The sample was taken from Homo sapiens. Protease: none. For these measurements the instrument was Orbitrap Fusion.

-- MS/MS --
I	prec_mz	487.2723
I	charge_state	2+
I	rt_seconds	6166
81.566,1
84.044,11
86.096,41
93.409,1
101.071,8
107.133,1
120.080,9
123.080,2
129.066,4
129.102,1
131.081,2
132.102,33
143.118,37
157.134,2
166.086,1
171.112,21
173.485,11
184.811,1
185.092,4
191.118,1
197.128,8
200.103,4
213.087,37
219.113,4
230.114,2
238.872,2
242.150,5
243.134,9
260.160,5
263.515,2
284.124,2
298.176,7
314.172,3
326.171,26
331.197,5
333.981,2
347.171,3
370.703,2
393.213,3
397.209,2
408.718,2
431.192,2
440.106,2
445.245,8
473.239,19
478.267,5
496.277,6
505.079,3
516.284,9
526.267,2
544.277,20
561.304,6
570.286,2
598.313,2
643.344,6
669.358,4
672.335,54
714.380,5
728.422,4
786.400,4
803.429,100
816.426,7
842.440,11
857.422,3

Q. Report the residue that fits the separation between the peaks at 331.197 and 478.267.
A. That is a gap of 147.070, so it matches phenylalanine (F) (residue mass 147.068).

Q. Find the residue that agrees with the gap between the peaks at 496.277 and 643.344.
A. Here the gap is 147.067, a match for phenylalanine (F) with its residue mass of 147.068.

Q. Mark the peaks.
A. 803.429 y7, 672.335 internal-PDIFAQ, 86.096 Imm-L/I, 213.087 internal-PD, 143.118 a2, 132.102 y1, 326.171 internal-PDI, 171.112 b2, 544.277 internal-PDIFA, 473.239 internal-PDIF, 842.440 b8, 84.044 Imm-Q-NH3, 243.134 y2-NH3, 120.080 Imm-F, 101.071 Imm-Q, 197.128 internal-VP, 496.277 b5, 643.344 b6, 714.380 b7, 242.150 y2-H2O, 478.267 y4, 331.197 y3, 260.160 y2, 786.400 y7-NH3, 185.092 internal-PD-CO, 200.103 internal-AQ, 219.113 internal-FA, 347.171 internal-FAQ, 314.172 y3-NH3, 191.118 internal-FA-CO

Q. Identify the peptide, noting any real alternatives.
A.
#1 AVPDIFAQI (high, 99%)